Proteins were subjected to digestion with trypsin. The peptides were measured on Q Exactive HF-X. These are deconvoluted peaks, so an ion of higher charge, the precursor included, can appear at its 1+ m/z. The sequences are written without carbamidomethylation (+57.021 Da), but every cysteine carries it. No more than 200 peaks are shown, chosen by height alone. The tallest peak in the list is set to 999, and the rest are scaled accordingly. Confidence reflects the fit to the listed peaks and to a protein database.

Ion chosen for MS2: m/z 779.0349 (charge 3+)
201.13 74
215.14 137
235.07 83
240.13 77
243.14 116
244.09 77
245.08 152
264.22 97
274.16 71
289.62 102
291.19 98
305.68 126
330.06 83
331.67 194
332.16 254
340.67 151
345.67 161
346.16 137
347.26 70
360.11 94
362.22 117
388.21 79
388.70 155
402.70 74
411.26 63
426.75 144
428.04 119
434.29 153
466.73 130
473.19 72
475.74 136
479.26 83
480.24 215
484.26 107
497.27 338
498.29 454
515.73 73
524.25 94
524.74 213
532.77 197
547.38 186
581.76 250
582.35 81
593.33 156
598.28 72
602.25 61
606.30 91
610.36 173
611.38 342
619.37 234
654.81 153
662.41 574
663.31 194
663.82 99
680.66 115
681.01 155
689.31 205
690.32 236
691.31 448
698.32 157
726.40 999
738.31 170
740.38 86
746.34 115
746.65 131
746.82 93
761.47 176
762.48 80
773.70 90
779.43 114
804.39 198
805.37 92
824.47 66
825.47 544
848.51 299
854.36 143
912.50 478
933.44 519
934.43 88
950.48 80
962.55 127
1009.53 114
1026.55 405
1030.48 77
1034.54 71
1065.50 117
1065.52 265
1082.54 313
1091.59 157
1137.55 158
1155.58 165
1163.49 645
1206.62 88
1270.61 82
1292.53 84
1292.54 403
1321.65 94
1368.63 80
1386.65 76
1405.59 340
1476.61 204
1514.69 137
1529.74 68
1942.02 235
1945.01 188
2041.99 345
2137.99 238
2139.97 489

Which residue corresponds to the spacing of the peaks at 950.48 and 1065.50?
Gap: 115.02 | Match: aspartate (D) | Residue mass: 115.03

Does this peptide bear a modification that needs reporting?
Yes. Modification entry: a heavy SILAC label on R2, phosphorylation on S3, oxidation on M17 and a SILAC label on K19.

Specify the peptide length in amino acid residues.
19 residues long.

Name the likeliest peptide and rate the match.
{"QR[+6.0201]S[+79.9663]HILEDDENSVDISM[+15.9949]LK[+4.0251]": "99%"}

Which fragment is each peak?
201.13 IS internal, 215.14 LE-28 internal, 235.07 SM[+15.9949] internal, 243.14 LE internal, 244.09 EN internal, 245.08 ED internal, 264.22 y2, 274.16 b2-17, 289.62 b4-17^2, 291.19 b2, 305.68 b5-98^2, 345.67 b5-18^2, 346.16 b5-17^2, 360.11 EDD internal, 362.22 b6-98^2, 402.70 b6-17^2, 411.26 y3, 426.75 b7-98^2, 434.29 y4-64, 466.73 b7-18^2, 473.19 LEDD internal, 484.26 b8-98^2, 497.27 b4-98, 498.29 y4, 524.25 b8-18^2, 524.74 b8-17^2, 547.38 y5-64, 581.76 b9-18^2, 606.30 b10-98^2, 610.36 b5-98, 611.38 y5, 662.41 y6-64, 663.31 b11-98^2, 663.82 b11-98^2 13C, 690.32 b5-18, 691.31 b5-17, 726.40 y6, 746.82 b12-18^2, 804.39 b6-17, 805.37 b13^2, 825.47 y7, 848.51 y8-64, 854.36 b14-17^2, 912.50 y8, 933.44 b7-17, 950.48 b7, 962.55 y9-64, 1009.53 y9-17, 1026.55 y9, 1065.50 b8, 1082.54 b9-98, 1155.58 y10, 1163.49 b9-17, 1206.62 y11-64, 1270.61 y11, 1292.53 b10-17, 1321.65 y12-64, 1368.63 y12-17, 1405.59 b11-18, 1514.69 y13

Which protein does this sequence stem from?
WD repeat and HMG-box DNA-binding protein 1 (WDHD1, O75717), residues 372 to 390.

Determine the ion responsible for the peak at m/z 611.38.
The signal at m/z 611.38 corresponds to y5, namely the last 5 residues (ISMLK), charge 1+.

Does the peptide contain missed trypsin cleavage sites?
It has none.

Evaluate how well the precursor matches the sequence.
Error +0.9 ppm vs. calculated m/z 779.0342.